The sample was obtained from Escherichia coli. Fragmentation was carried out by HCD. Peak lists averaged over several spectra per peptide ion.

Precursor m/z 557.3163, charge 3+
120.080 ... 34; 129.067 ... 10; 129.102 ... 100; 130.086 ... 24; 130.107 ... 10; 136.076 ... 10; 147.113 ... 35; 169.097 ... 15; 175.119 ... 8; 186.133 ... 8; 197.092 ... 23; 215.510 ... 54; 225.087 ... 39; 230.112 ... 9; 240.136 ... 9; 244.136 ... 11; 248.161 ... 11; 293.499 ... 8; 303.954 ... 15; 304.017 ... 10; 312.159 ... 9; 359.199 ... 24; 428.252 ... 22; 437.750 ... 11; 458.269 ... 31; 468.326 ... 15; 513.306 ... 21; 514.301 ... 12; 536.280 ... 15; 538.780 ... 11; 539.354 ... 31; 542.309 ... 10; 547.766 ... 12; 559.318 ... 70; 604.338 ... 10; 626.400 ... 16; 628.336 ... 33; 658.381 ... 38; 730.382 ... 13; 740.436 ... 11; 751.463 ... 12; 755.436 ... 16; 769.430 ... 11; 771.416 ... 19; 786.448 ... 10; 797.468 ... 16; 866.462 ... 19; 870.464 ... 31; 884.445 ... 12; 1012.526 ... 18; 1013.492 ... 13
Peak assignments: 175.119 -> y1, 359.199 -> y3, 458.269 -> y4, 559.318 -> y5, 658.381 -> y6, 786.448 -> y7, 468.326 -> b4, 539.354 -> b5, 626.400 -> b6, 740.436 -> b7, 797.468 -> b8, 1012.526 -> b10, 769.430 -> y7-NH3, 120.080 -> b2-NH3 2+, 866.462 -> b9-H2O, 428.252 -> internal QVTV
Candidates, best first:
  RVVLASNGSQVTVSPR (0.99)
Modified residues: none | Chemical formula: C70H124N24O23 | Share of listed intensity explained: 36% | Taxon: Escherichia coli | Residues the ladder does not order: R1-L4, S14-P15